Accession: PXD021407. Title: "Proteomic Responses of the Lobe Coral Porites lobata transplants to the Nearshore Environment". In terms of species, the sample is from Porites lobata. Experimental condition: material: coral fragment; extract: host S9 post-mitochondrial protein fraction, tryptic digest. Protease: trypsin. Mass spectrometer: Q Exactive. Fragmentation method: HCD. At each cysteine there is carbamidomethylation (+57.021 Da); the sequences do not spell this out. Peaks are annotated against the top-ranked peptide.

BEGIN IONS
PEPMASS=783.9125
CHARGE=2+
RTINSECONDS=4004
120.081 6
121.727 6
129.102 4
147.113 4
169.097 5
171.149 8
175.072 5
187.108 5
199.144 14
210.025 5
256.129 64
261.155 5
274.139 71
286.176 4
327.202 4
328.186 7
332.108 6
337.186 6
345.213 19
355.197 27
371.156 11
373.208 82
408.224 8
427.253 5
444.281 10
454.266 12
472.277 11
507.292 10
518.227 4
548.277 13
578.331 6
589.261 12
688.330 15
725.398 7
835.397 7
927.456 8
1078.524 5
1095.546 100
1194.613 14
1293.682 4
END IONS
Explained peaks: y1 +K (147.113); y2 +N (261.155); y3 +F (408.224); y4 +V (507.292); y5 +A (578.331); y6 +F (725.398); y8 +SD (927.456); y10 +PA (1095.546); y10(2+) (548.277); y11 +V (1194.613); y12 +V (1293.682); b2 +SS (175.072); b3 +V (274.139); b4 +V (373.208); b5 +V (472.277); y1-H2O (129.102); y10-NH3 (1078.524); b3-H2O (256.129); b4-H2O (355.197); b5-H2O (454.266); a4 (345.213); a5 (444.281); internal-PA (169.097); internal-VV-CO (171.149); internal-SV (187.108); internal-VV (199.144); internal-SVV (286.176); internal-PASD (371.156); internal-PASDF (518.227); internal-PASDFA (589.261); imm(F) (120.081)
Rank 1: SSVVVPASDFAVFNK
P(correct): 99%
Mods: none
Elemental formula: C72H111N17O22
Calculated mass: 1565.8090 Da
Precursor error: +0.9 ppm
Bonds covered: 11 of 14
Measured neutral mass: 1565.810 Da